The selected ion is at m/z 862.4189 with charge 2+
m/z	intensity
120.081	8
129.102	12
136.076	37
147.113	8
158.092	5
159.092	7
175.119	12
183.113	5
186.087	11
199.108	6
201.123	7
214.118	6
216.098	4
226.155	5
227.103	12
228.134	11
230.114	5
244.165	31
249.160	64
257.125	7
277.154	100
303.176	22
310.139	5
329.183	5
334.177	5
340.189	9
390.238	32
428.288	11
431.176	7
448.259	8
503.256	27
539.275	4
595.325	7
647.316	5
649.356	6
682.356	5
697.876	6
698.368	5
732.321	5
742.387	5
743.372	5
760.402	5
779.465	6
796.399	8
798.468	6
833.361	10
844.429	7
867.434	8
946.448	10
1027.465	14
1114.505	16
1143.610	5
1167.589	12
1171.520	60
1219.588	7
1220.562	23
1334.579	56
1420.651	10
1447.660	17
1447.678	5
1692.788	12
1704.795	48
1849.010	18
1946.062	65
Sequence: LYLYGSC(cam)ANSFGFPK [90%]
Modifications: carbamidomethylation on C7 | Formula: C81H114N18O22S | Precursor error: +9.1 ppm | Matched intensity: 53% | Backbone bonds with an ion: 12 of 14 | Precursor neutral mass: 1722.823 Da
Assignments:
  147.113 y1
  244.165 y2
  448.259 y4
  595.325 y5
  682.356 y6
  796.399 y7
  867.434 y8
  1027.465 y9
  1114.505 y10
  1171.520 y11
  1334.579 y12
  1447.660 y13
  277.154 b2
  390.238 b3
  129.102 y1-H2O
  226.155 y2-H2O
  249.160 a2
  158.092 internal-AN-CO
  186.087 internal-AN
  334.177 internal-LYG
  120.081 imm F
  136.076 imm Y

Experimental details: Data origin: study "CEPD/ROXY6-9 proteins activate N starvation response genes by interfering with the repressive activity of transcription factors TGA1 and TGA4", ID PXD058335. The sample material stems from Arabidopsis thaliana. Sample conditions: strain: Col-0; material: root; treatment: biotin 150 µM, 1 h; extract: streptavidin pull-down of biotinylated proteins. Digest: trypsin. For these measurements the instrument was Q Exactive HF. Note that fragments of known charge are reported as if singly charged.